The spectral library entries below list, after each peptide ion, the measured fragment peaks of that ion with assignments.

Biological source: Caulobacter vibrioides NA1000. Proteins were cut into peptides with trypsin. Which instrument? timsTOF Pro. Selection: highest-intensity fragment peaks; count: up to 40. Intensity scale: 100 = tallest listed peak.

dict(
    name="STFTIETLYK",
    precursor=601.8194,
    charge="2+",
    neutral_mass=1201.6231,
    mzs=np.array([343.125,344.197,357.160,379.211,384.639,402.144,418.243,420.191,429.168,437.173,437.203,441.208,488.495,498.777,507.781,524.301,532.273,549.800,552.331,553.284,563.808,569.817,584.313,584.807,592.816,593.313,604.765,612.194,618.211,653.352,683.344,733.379,766.429,804.300,805.361,839.414,840.417,867.484,875.451,1014.546]),
    intensities=np.array([14,10,9,9,12,10,9,9,10,11,36,9,10,24,20,8,35,12,10,11,8,12,13,9,38,51,9,11,9,61,10,12,100,9,9,15,23,70,9,80]),
    assignment=["","","","","","","","","","","b4","","","y8-18^2","y8^2","y4","b5-18","y9-17^2","","","","","","","precursor-18^2","precursor-17^2","","","","y5","","","y6","","","","","y7","b8-18","y8"]
)
Confidence: confident

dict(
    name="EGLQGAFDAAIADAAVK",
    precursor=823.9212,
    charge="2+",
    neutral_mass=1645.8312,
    mzs=np.array([254.152,282.143,299.174,385.185,428.211,454.233,458.240,462.194,463.219,467.224,468.212,485.186,485.235,494.248,538.265,556.276,557.272,574.322,644.278,665.341,674.346,687.399,705.333,731.390,733.379,758.443,815.413,819.376,829.478,830.489,890.400,944.510,951.185,960.432,1091.586,1092.575,1219.643,1330.674,1347.684,1646.839]),
    intensities=np.array([6,10,12,6,17,6,6,6,6,13,7,6,21,7,8,12,9,25,9,13,13,9,6,8,8,33,7,13,7,10,8,26,10,6,11,23,35,9,30,100]),
    assignment=["","b3-18","internal-GLQ","","b4","","","","","b5-18","b5-17","","b5","","b6-18","b6","","y6","","y14-18^2","y14^2","y7","","","","y8","precursor-17^2","","y9","","","y10","","b10","y11","","y13","y14-17","y14","precursor"]
)
Confidence: confident

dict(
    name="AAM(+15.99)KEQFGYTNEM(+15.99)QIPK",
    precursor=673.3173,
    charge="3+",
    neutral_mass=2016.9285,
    mzs=np.array([244.167,381.191,385.035,398.195,438.724,449.955,450.701,486.214,488.738,502.233,521.725,522.249,531.579,533.234,538.200,550.227,560.684,565.550,570.279,572.762,583.050,633.342,646.317,652.317,662.311,675.310,734.319,761.393,822.343,822.380,875.428,879.400,887.887,917.479,938.444,976.473,1025.450,1042.469,1746.768,2000.912]),
    intensities=np.array([23,11,12,10,11,9,11,11,28,10,14,11,9,10,9,10,9,9,29,25,9,13,12,10,19,19,12,22,11,30,47,25,20,16,13,28,12,20,24,100]),
    assignment=["y2","y6^2","","","","","","","y8^2","","","","","internal-M(+15.99)KEQ","","","","","y9^2","","","","","","","b6","","y6","b14-18^2","b7","y7","b8","b15^2","","y15^2","y8","b9-17","b9","",""]
)
Confidence: confident

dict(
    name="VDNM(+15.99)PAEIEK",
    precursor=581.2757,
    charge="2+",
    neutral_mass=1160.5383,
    mzs=np.array([230.080,274.185,296.085,311.135,330.148,377.117,389.233,390.243,401.696,445.222,457.684,458.206,470.218,476.186,492.233,498.234,510.181,512.268,518.281,522.762,532.254,541.271,543.750,549.274,551.212,553.776,557.284,560.223,627.256,639.991,648.338,665.323,686.369,726.359,804.354,833.417,834.405,891.392,947.452,1161.544]),
    intensities=np.array([11,18,13,11,21,15,13,16,18,16,13,12,13,20,15,18,18,12,25,15,19,11,11,31,13,18,13,10,12,16,10,17,100,11,11,11,11,16,16,75]),
    assignment=["","","","b3-18","","","y3","","","","","","","b4","","","","","y4","","","","","precursor-64^2","","","","","b6-17","","","","y6","","","y7","","","y8","precursor"]
)
Confidence: confident